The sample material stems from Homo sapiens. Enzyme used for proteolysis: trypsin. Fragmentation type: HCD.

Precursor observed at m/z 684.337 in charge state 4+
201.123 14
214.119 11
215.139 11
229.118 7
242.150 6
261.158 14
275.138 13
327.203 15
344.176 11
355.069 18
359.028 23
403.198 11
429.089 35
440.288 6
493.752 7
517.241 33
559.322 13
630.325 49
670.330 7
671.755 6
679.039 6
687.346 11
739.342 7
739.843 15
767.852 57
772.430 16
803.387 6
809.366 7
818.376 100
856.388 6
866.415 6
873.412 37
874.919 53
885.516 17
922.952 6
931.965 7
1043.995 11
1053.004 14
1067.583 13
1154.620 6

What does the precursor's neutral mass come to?
2733.319 Da, calculated as (m/z − 1.00728) × 4.

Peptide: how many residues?
25 residues in total.

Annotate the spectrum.
261.158 y2 +NK; 559.322 y5 +GLQ; 803.387 y7 +ED; 739.342 y13²⁺; 767.852 y14²⁺ +G; 818.376 y15²⁺ +T; 874.919 y16²⁺ +L; 1053.004 y20²⁺; 403.198 b3 +(+42.01)-VFN; 517.241 b4 +N; 630.325 b5 +I; 687.346 b6 +G; 873.412 b8 +AD; 809.366 y15-H2O²⁺; 922.952 y17-NH3²⁺; 1043.995 y20-H2O²⁺; 856.388 b8-NH3; 201.123 int. DL-CO; 215.139 int. LT; 229.118 int. DL; 242.150 int. LQ

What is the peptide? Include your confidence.
(+42.01)-VFNNIGADLLTGSESENKEDGLQNK (near certain, 99%)

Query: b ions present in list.
b3, b4, b5, b6 and b8.

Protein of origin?
SCY1-like protein 2 (SCYL2, Q6P3W7), residues 648 to 672.

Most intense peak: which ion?
The ion y15²⁺ accounts for m/z 818.376: the last 15 residues (TGSESENKEDGLQNK), charge 2+.